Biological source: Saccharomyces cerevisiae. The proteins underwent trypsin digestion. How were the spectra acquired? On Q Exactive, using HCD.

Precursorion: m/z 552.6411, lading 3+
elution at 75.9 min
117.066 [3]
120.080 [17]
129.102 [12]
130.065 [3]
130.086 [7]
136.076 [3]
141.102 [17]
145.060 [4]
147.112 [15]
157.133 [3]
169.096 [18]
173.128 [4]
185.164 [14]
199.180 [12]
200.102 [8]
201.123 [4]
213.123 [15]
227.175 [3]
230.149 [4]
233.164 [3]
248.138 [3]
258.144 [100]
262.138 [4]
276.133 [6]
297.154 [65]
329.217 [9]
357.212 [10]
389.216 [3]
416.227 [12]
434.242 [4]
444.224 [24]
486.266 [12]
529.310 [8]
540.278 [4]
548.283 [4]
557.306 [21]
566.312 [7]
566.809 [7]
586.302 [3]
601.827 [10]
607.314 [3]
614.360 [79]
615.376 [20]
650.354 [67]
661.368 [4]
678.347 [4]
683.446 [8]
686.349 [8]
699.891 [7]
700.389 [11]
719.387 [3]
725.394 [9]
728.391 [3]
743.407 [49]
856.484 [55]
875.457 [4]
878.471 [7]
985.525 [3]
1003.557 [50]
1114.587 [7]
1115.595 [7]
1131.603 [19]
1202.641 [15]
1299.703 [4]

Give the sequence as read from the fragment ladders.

For precursor m/z 552.6411 and charge 3+: neutral mass 1654.901 Da.

The y ladder begins at 19.018 (water plus a proton) and is read from the C-terminus:
y1 147.112: +128.094 = K
y2 262.138: +115.026 = D
y? 614.360: +352.222 = a stretch of undetermined residues
y? 743.407: +129.047 = E
y? 856.484: +113.077 = L/I
y? 1003.557: +147.073 = F
y? 1131.603: +128.046 = Q
y? 1202.641: +71.038 = A
y? 1299.703: +97.062 = P
Spacing between the final y ion and MH+: 356.21 = a stretch of undetermined residues

Stepping through the b ions from the N-terminus, beginning from a proton (1.007):
b2 145.060: +144.053 = maybe G + S; order not shown
b3 258.144: +113.084 = L/I
b4 357.212: +99.068 = V

From these steps alone: <144.053>LVPAQFLE<352.222>DK. Each L may be isoleucine.

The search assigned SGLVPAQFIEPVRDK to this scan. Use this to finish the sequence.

144.053 = SG (calculated 144.053)
352.222 = PVR (calculated 352.222)
The peptide's calculated mass is 1654.904 Da.

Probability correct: 0.99
Assignments: 117.066 a(2); 120.080 imm F; 129.102 y(1)-H2O; 130.086 y(1)-NH3; 141.102 internal PA-CO; 145.060 b(2); 147.112 y(1); 169.096 internal PA; 200.102 internal AQ; 230.149 a(3); 248.138 internal QF-CO; 258.144 b(3); 262.138 y(2); 276.133 internal QF; 297.154 internal PAQ; 329.217 a(4); 357.212 b(4); 389.216 internal QFI; 444.224 internal PAQF; 557.306 y(9)-H2O++; 566.312 y(9)++; 566.809 y(9)++ iso1; 601.827 y(10)++; 614.360 y(5); 650.354 y(11)++; 686.349 internal PAQFIE; 699.891 y(12)++; 725.394 y(6)-H2O; 743.407 y(6); 856.484 y(7); 1003.557 y(8); 1114.587 y(9)-NH3; 1115.595 y(9)-NH3 iso1; 1131.603 y(9); 1202.641 y(10); 1299.703 y(11)